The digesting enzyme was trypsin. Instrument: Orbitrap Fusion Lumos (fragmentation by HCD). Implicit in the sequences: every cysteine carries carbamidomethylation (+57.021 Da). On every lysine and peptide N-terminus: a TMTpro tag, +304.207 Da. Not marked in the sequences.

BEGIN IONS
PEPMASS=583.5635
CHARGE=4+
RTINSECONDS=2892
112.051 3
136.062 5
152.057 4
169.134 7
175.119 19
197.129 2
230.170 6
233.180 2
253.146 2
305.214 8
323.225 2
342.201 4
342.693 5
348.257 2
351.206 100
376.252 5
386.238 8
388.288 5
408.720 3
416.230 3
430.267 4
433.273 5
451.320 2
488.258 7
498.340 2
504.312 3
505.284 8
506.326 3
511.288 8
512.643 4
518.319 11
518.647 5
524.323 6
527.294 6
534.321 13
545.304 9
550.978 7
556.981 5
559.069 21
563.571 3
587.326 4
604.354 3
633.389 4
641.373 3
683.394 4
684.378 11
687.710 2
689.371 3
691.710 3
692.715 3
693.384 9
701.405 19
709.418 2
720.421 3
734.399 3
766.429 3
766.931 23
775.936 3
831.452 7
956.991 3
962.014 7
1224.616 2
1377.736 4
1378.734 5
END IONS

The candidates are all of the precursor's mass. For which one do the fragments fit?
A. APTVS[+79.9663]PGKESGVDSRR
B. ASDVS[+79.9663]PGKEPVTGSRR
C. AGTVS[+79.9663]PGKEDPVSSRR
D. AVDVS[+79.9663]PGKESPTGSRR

AGTVS[+79.9663]PGKEDPVSSRR, labeled C. Ion matches (b and y): 3 for A, 2 for B, 13 for C and 2 for D.

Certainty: almost certain
Identified fragments: 351.206 -> y6++ | 766.931 -> b10-H3PO4++ | 559.069 -> precursor-H3PO4++++ | 175.119 -> y1 | 701.405 -> y6 | 534.321 -> b3 | 684.378 -> y6-NH3 | 511.288 -> y11+++ | 305.214 -> tag ion | 505.284 -> y4 | 831.452 -> internal-PGKED | 169.134 -> internal-PV-CO | 488.258 -> y4-NH3 | 527.294 -> internal-PVSSR | 433.273 -> b2 | 342.693 -> y6-NH3++ | 376.252 -> b1 | 342.201 -> y6-H2O++ | 587.326 -> y5-NH3 | 683.394 -> y6-H2O | 633.389 -> b4 | 766.429 -> y11++ | 734.399 -> internal-GKED | 604.354 -> y5 | 506.326 -> a3 | 408.720 -> y7++ | 253.146 -> y4++ | 197.129 -> internal-PV | 348.257 -> a1 | 709.418 -> b9-H3PO4++